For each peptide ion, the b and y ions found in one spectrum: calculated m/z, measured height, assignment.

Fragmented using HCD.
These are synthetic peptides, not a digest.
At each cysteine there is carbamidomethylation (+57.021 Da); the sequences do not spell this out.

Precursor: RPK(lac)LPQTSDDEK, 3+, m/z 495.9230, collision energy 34
```text
147.113|11 "y1"
227.642|46 "b3 2+"
254.161|10 "b2"
276.155|20 "y2"
284.184|2 "b4 2+"
297.124|1 "y5 2+"
332.711|4 "b5 2+"
347.648|1 "y6 2+"
391.182|8 "y3"
396.740|1 "b6 2+"
447.264|1 "b7 2+"
454.277|47 "b3"
460.204|9 "y8 2+"
506.209|7 "y4"
567.361|100 "b4"
593.241|18 "y5"
664.414|1 "b5"
694.289|41 "y6"
792.473|8 "b6"
822.348|5 "y7"
893.520|1 "b7"
919.400|13 "y8"
```

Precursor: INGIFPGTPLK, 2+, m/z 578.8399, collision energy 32
```text
147.113|37 "y1"
228.134|33 "b2"
258.163|1 "y5 2+"
260.197|2 "y2"
285.156|62 "b3"
306.689|5 "y6 2+"
357.250|37 "y3"
380.224|6 "y7 2+"
398.240|6 "b4"
458.297|6 "y4"
515.319|11 "y5"
522.298|2 "y10 2+"
545.308|1 "b5"
612.372|100 "y6"
759.440|77 "y7"
872.524|8 "y8"
929.545|35 "y9"
1043.588|20 "y10"
```

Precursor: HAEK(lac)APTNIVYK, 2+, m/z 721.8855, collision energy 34
```text
147.113|43 "y1"
209.103|100 "b2"
310.176|80 "y2"
338.146|18 "b3"
404.203|15 "b7 2+"
409.245|21 "y3"
461.225|15 "b8 2+"
517.767|42 "b9 2+"
538.262|33 "b4"
609.299|83 "b5"
807.400|11 "b7"
834.472|54 "y7"
905.509|28 "y8"
921.442|63 "b8"
1034.526|52 "b9"
1105.625|19 "y9"
1133.595|36 "b10"
1234.668|38 "y10"
1296.658|10 "b11"
1305.705|21 "y11"
```

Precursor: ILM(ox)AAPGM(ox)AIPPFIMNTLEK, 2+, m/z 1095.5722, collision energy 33
```text
147.113|8 "y1"
227.175|9 "b2"
374.211|18 "b3"
445.248|13 "b4"
516.285|11 "b5"
995.523|14 "y8"
1189.629|100 "y10"
1302.713|14 "y11"
```

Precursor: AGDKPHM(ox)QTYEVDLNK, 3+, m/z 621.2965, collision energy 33
```text
129.066|30 "b2"
147.113|91 "y1"
244.093|21 "b3"
245.137|4 "y4 2+"
261.156|100 "y2"
303.653|31 "b6 2+"
372.188|11 "b4"
374.240|73 "y3"
377.171|35 "b7 2+"
440.724|2 "y7 2+"
441.200|35 "b8 2+"
469.241|2 "b5"
489.267|63 "y4"
491.724|34 "b9 2+"
573.256|24 "b10 2+"
588.335|53 "y5"
606.299|91 "b6"
637.777|76 "b11 2+"
687.311|16 "b12 2+"
697.324|20 "y11 2+"
717.378|74 "y6"
744.825|71 "b13 2+"
745.851|46 "y12 2+"
753.335|24 "b7"
801.367|4 "b14 2+"
809.898|11 "y13 2+"
858.388|3 "b15 2+"
867.412|10 "y14 2+"
880.441|78 "y7"
895.923|17 "y15 2+"
981.489|76 "y8"
1109.547|18 "y9"
1145.504|8 "b10"
1256.583|11 "y10"
1274.547|8 "b11"
1488.642|10 "b13"
```

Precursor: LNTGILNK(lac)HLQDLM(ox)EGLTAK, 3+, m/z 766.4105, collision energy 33
```text
147.113|100 "y1"
218.150|19 "y2"
228.134|100 "b2"
319.198|39 "y3"
329.182|19 "b3"
386.203|19 "b4"
489.303|29 "y5"
618.346|12 "y6"
686.350|30 "y12 2+"
710.383|18 "b12 2+"
786.409|13 "y13 2+"
843.430|29 "y14 2+"
878.465|19 "y8"
899.972|69 "y15 2+"
904.964|14 "b15 2+"
985.025|42 "y17 2+"
1035.549|35 "y18 2+"
1092.570|78 "y19 2+"
1121.551|38 "y10"
1234.635|24 "y11"
1371.694|26 "y12"
```

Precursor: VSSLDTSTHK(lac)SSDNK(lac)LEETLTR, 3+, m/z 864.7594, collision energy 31
```text
175.119|25 "y1"
187.108|46 "b2"
274.140|17 "b3"
276.167|22 "y2"
310.174|1 "y5 2+"
374.695|2 "y6 2+"
387.224|3 "b4"
389.251|16 "y3"
431.237|2 "y7 2+"
490.298|28 "y4"
502.251|5 "b5"
531.295|11 "y8 2+"
564.780|1 "b10 2+"
588.317|7 "y9 2+"
608.296|1 "b11 2+"
619.341|45 "y5"
748.384|83 "y6"
832.921|1 "y13 2+"
861.468|100 "y7"
866.405|15 "b15 2+"
901.450|12 "y14 2+"
922.947|2 "b16 2+"
995.490|9 "y16 2+"
1046.014|20 "y17 2+"
1061.584|13 "y8"
1102.514|1 "b19 2+"
1103.527|31 "y18 2+"
1128.553|5 "b10"
1160.069|6 "y19 2+"
1175.627|10 "y9"
1203.585|43 "y20 2+"
1215.585|7 "b11"
1247.101|39 "y21 2+"
1290.654|3 "y10"
1302.617|2 "b12"
1377.686|11 "y11"
1417.644|5 "b13"
1464.718|13 "y12"
1531.687|6 "b14"
1664.834|10 "y13"
1801.893|3 "y14"
```

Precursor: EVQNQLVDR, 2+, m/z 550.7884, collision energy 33
```text
175.119|46 "y1"
229.118|11 "b2"
290.146|49 "y2"
315.682|1 "y5 2+"
357.177|6 "b3"
372.704|1 "y6 2+"
389.214|61 "y3"
436.733|3 "y7 2+"
471.220|1 "b4"
486.267|2 "y8 2+"
502.298|60 "y4"
599.278|2 "b5"
630.357|34 "y5"
712.362|1 "b6"
744.400|100 "y6"
872.458|73 "y7"
971.527|1 "y8"
```

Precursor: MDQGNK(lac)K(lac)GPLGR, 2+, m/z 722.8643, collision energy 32
```text
175.119|27 "y1"
232.140|43 "y2"
247.075|7 "b2"
345.224|5 "y3"
375.133|7 "b3"
432.155|3 "b4"
442.277|26 "y4"
450.269|1 "y7 2+"
499.299|100 "y5"
502.229|1 "b8 2+"
535.801|4 "y9 2+"
546.198|8 "b5"
599.831|6 "y10 2+"
657.344|2 "y11 2+"
699.415|40 "y6"
746.314|5 "b6"
899.531|14 "y7"
946.430|3 "b7"
1013.574|10 "y8"
1070.595|37 "y9"
1198.654|4 "y10"
1213.588|1 "b10"
1313.681|3 "y11"
```

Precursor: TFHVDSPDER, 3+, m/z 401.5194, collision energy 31
```text
175.119|100 "y1"
210.098|1 "y3 2+"
243.129|27 "b4 2+"
249.123|1 "b2"
258.624|16 "y4 2+"
300.642|12 "b5 2+"
302.140|4 "y5 2+"
304.162|72 "y2"
386.182|26 "b3"
419.188|41 "y3"
477.717|1 "y8 2+"
485.251|4 "b4"
516.241|31 "y4"
551.252|7 "y9 2+"
600.278|13 "b5"
603.273|19 "y5"
687.310|12 "b6"
718.300|2 "y6"
817.369|5 "y7"
899.389|1 "b8"
```

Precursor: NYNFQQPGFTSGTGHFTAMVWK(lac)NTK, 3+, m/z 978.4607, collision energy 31
```text
147.113|7 "y1"
248.160|5 "y2"
278.114|33 "b2"
362.203|9 "y3"
392.156|21 "b3"
539.225|13 "b4"
562.320|9 "y4"
649.334|1 "y10 2+"
746.374|2 "y12 2+"
748.399|14 "y5"
795.342|5 "b6"
796.898|1 "y13 2+"
818.861|1 "b15 2+"
847.467|5 "y6"
868.925|1 "y15 2+"
919.449|4 "y16 2+"
978.508|100 "y7"
992.983|2 "y17 2+"
1021.494|5 "y18 2+"
1049.545|3 "y8"
1070.020|44 "y19 2+"
1134.049|1 "y20 2+"
1150.593|5 "y9"
1186.531|1 "b21 2+"
1197.532|1 "b10"
1198.079|1 "y21 2+"
1271.613|1 "y22 2+"
1297.661|5 "y10"
1410.166|1 "y24 2+"
1434.720|1 "y11"
1491.741|4 "y12"
1592.789|2 "y13"
1649.810|1 "y14"
1736.842|2 "y15"
1837.890|1 "y16"
1955.867|1 "b18"
```

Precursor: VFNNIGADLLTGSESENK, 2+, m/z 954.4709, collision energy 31
```text
147.113|7 "y1"
247.144|28 "b2"
261.156|17 "y2"
361.187|22 "b3"
390.198|10 "y3"
475.230|47 "b4"
477.230|28 "y4"
588.314|35 "b5"
606.273|11 "y5"
645.336|4 "b6"
693.305|8 "y6"
716.373|4 "b7"
750.326|38 "y7"
774.381|1 "y15 2+"
831.400|2 "b8"
831.402|2 "y16 2+"
851.374|59 "y8"
964.458|27 "y9"
1077.542|21 "y10"
1192.569|29 "y11"
1263.606|11 "y12"
1320.628|100 "y13"
1433.712|12 "y14"
1547.755|1 "y15"
1661.798|1 "y16"
```